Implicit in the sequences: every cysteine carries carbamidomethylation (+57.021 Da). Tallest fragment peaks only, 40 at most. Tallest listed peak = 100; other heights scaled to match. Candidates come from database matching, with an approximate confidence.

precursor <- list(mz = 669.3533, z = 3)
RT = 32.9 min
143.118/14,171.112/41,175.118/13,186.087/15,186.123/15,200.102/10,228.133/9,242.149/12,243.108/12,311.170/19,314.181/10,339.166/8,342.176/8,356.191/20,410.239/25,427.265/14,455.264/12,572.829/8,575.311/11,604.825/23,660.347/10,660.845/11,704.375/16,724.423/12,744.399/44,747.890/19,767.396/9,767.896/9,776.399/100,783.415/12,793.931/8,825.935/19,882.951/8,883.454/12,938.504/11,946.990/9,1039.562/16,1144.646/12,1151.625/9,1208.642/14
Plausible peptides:
1. LGANVGSAQGPTGLGKYLM(+15.99)R, 0.99
Modifications: oxidation on M19; Elemental formula: C86H144N26O27S; Theoretical neutral mass: 2005.0415 Da; Bonds covered: 11 of 19; Protein match: Photosystem II CP43 reaction center protein (psbC, P56778); Observed mass: 2005.038 Da; Order taken from the database: A8-Q9, P11-L14, G15-M19
Fragment ions:
a2	143.118
b2	171.112
y1	175.118
internal AN	186.087
internal GK	186.123
internal AQ	200.102
internal GLG	228.133
b3	242.149
internal GAN	243.108
b4-NH3	339.166
internal GANV	342.176
b4	356.191
a5	427.265
b5	455.264
y11-CH4SO 2+	572.829
y11 2+	604.825
y12-NH3 2+	660.347
y12-NH3 2+ M+1	660.845
y13 2+	704.375
y15-CH4SO 2+	744.399
y14 2+	747.890
y15-H2O 2+	767.396
y15-NH3 2+	767.896
y15 2+	776.399
y6	783.415
y16-CH4SO 2+	793.931
y16 2+	825.935
y17 2+	882.951
y17 2+ M+1	883.454
y19 2+	946.990
y11-CH4SO	1144.646
y10	1151.625
y11	1208.642

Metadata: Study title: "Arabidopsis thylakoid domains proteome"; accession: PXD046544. Taxon: Arabidopsis thaliana. Thylakoids from rosettes solubilised with digitonin, fractions pelleted by differential centrifugation; short SDS-PAGE, in-gel trypsin digestion; C18 nanoLC 60 min gradient, Q Exactive HF data-dependent MS/MS, iRT peptides spiked. Sample details: strain: Col-0; genotype: wild type; material: thylakoid grana fraction. Proteins were cut into peptides with trypsin. Method used for fragmentation: HCD.